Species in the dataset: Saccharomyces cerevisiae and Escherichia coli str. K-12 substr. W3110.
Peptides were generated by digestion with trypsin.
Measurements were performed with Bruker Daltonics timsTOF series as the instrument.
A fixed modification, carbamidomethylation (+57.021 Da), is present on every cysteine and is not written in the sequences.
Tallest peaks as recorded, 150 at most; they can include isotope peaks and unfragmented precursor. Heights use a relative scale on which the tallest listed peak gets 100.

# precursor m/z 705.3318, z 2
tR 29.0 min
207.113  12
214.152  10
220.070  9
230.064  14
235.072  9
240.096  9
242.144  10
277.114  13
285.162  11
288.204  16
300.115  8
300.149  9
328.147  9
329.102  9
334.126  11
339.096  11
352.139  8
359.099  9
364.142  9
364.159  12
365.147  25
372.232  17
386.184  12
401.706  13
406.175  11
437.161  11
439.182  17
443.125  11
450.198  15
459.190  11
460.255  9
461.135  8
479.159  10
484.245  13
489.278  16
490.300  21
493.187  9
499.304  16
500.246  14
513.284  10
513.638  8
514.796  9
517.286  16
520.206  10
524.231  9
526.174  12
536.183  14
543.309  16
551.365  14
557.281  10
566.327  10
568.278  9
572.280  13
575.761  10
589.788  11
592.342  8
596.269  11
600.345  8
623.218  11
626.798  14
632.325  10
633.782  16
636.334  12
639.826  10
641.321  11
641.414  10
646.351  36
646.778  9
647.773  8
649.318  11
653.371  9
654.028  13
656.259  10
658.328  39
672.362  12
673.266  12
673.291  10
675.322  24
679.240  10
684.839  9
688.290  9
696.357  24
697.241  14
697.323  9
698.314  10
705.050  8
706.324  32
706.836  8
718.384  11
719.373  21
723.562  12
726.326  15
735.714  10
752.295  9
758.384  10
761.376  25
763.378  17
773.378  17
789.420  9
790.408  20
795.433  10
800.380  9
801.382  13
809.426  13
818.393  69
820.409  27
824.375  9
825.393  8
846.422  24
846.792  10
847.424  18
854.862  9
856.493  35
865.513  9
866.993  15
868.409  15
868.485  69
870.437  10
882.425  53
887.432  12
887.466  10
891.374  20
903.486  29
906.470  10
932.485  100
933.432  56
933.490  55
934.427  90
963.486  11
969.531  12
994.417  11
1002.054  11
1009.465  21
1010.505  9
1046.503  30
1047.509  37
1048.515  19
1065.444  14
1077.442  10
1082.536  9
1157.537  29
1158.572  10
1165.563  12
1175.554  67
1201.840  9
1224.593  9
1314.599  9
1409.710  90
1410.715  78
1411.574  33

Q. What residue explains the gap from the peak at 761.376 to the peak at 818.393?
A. Subtraction gives 57.017, which matches the residue mass of glycine (G) (57.021).

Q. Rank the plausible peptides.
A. SFELDGDEQTLR
Confidence in the match: 99%

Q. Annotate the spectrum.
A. 207.113 is a2 | 288.204 is y2 | 499.304 is y4-H2O | 646.351 is y5 | 761.376 is y6 | 800.380 is y7-H2O | 801.382 is y7-NH3 | 818.393 is y7 | 933.432 is y8 | 1046.503 is y9 | 1047.509 is y9 isotope | 1048.515 is y9 2nd isotope | 1157.537 is y10-H2O | 1175.554 is y10

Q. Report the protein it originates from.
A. Cystathionine gamma-synthase (metB, P00935, Escherichia coli), residues 301 to 312.

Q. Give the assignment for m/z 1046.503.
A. The ion y9 accounts for m/z 1046.503: the last 9 residues (LDGDEQTLR), charge 1+.

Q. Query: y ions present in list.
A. y2, y5, y6, y7, y8, y9 and y10.